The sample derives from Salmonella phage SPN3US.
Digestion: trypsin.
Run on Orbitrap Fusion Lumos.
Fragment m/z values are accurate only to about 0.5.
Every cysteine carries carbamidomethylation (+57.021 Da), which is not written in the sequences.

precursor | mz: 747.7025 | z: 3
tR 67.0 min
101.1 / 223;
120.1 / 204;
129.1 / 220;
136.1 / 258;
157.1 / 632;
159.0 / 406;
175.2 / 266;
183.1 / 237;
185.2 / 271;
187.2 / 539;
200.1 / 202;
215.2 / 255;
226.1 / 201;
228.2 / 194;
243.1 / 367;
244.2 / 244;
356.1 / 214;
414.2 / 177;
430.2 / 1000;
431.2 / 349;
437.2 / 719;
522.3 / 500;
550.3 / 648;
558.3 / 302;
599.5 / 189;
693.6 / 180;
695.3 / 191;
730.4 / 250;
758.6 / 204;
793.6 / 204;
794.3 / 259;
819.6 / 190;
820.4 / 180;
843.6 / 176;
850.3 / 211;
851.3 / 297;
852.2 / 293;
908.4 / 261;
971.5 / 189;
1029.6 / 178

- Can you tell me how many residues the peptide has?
  Its length is 18 residues.

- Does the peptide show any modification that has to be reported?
  Yes. Present: oxidation on M12.

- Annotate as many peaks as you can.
  175.2 -> y1+ +R | 430.2 -> y4+ +PGT | 558.3 -> y5+ +K | 695.3 -> y6+ +H | 971.5 -> y8+ +EM[Oxidation] | 550.3 -> y9++ +Q | 758.6 -> y12++ +ETW | 851.3 -> y13++ +W | 185.2 -> b2+ +AL | 522.3 -> b5-H2O+ | 157.1 -> a2+ or y1-H2O+ | 159.0 -> immonium W | 431.2 -> y4+ M+1

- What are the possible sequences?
  ALQNLWETWQEM[Oxidation]HKPGTR
Est. probability: 99%

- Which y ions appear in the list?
  y1, y4, y5, y6, y8, y9, y12 and y13.